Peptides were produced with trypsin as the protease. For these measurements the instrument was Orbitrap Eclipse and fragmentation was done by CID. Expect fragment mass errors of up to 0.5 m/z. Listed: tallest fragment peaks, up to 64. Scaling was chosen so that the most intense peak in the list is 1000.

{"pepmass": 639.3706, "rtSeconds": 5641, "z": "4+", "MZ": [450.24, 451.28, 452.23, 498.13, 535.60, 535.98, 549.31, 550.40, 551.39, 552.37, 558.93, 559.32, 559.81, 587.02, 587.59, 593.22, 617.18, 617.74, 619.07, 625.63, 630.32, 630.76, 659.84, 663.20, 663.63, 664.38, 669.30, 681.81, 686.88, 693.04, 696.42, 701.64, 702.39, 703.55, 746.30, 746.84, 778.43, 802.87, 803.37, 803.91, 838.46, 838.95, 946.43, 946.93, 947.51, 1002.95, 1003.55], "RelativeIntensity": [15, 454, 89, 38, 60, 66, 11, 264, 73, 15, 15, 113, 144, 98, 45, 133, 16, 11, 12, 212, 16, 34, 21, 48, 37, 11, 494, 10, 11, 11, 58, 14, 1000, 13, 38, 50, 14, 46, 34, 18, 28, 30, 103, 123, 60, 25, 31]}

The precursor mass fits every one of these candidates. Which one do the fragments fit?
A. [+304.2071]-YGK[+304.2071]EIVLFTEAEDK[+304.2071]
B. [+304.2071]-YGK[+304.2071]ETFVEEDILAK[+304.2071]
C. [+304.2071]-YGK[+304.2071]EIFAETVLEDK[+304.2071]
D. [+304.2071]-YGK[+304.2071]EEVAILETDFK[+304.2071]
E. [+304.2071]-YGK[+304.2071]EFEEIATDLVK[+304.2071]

[+304.2071]-YGK[+304.2071]EFEEIATDLVK[+304.2071], listed as E. Matched b and y ions per candidate: 2 for A, 2 for B, 2 for C, 3 for D and 12 for E.

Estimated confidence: almost certain, 99%
Fragment matches: 451.28 (y1), 452.23 (y1 iso1), 550.40 (y2), 551.39 (y2 iso1), 663.63 (y3), 746.30 (b7^2+), 802.87 (b8^2+), 838.46 (b9^2+), 946.93 (b11^2+), 1002.95 (b12^2+)